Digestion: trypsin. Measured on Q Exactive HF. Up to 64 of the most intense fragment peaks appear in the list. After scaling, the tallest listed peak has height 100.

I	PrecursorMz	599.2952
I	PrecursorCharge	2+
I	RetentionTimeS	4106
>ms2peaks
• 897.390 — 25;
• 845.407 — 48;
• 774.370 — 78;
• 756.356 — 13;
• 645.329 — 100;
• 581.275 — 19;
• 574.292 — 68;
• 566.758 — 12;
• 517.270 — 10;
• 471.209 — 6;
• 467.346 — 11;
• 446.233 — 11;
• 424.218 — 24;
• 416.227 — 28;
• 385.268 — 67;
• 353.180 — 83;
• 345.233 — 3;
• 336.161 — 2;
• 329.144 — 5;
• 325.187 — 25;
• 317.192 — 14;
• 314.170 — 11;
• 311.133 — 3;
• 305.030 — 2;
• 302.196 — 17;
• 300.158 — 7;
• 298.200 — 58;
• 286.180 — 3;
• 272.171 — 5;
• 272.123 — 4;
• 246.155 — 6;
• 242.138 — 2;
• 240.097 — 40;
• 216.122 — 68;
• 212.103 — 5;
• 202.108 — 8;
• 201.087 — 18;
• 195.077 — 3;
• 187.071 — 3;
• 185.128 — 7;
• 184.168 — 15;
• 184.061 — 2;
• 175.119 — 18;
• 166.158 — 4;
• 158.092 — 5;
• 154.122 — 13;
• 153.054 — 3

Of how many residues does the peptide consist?
12 residues.

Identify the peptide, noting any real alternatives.
1. (pyro)-QQLAEAGAEAAR	99%

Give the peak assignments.
y7 645.33
b3 353.18
y8 774.37
y6 574.29
y9 845.41
b2 240.10
a3 325.19
b4 424.22
y1 175.12
internal AE 201.09
y3 317.19
y8-H2O 756.36
y4 446.23
internal LAE 314.17
y5 517.27
internal LA 185.13
y2 246.16
a2 212.10
internal AEAG 329.14
y1-NH3 158.09
internal AEA 272.12